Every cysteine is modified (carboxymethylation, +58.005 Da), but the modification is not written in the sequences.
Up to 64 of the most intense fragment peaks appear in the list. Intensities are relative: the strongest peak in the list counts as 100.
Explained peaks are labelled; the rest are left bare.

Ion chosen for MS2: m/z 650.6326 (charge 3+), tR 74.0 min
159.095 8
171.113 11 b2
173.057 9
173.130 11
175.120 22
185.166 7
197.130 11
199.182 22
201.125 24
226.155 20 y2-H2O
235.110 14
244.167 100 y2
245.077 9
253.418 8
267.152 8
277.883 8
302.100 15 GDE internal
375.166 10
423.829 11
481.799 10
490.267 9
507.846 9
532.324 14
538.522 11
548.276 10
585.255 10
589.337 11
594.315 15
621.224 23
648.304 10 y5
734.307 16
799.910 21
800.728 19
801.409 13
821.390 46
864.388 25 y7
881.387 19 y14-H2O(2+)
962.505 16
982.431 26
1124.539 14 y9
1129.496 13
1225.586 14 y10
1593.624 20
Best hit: IGDEYFTFITDCKDPK
Probability correct: 90%
Elemental formula: C88H128N18O30S | Precursor error: -0.2 ppm | Explained intensity: 31% | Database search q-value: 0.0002 | Source protein: T-complex protein 1 subunit gamma (Cct3, P80318) | Protein positions: 355-370 | Species: Mus musculus

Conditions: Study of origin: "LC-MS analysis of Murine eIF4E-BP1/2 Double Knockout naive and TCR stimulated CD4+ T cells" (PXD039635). The sample material stems from Mus musculus. Proteins were proteolysed with trypsin. Data were collected on Orbitrap Fusion.